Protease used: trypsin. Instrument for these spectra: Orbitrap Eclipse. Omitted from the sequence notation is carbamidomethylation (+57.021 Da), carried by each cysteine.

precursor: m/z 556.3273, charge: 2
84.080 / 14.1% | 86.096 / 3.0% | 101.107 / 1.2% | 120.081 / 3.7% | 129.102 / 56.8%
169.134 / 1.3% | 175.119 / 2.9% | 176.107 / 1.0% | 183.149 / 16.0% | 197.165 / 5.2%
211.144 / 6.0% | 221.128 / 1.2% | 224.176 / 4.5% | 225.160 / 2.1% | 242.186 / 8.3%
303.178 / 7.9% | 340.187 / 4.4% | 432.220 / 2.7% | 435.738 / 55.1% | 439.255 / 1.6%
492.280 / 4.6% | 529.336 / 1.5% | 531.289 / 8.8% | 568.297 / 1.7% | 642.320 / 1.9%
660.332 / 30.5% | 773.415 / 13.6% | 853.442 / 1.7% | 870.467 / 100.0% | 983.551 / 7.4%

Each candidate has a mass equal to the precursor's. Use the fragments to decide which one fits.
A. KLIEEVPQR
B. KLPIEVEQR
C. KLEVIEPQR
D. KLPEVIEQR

Option B, KLPIEVEQR.

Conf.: confident
Assigned peaks: imm K-17 = 84.080 | imm L/I = 86.096 | a1 = 101.107 | y1 = 175.119 | LP-28 internal = 183.149 | LP internal = 211.144 | b2-18 = 224.176 | b2-17 = 225.160 | b2 = 242.186 | y2 = 303.178 | PIE internal = 340.187 | y3 = 432.220 | y7(2+) = 435.738 | PIEV internal = 439.255 | y8(2+) = 492.280 | y4 = 531.289 | PIEVE internal = 568.297 | y5-18 = 642.320 | y5 = 660.332 | y6 = 773.415 | y7-17 = 853.442 | y7 = 870.467 | y8 = 983.551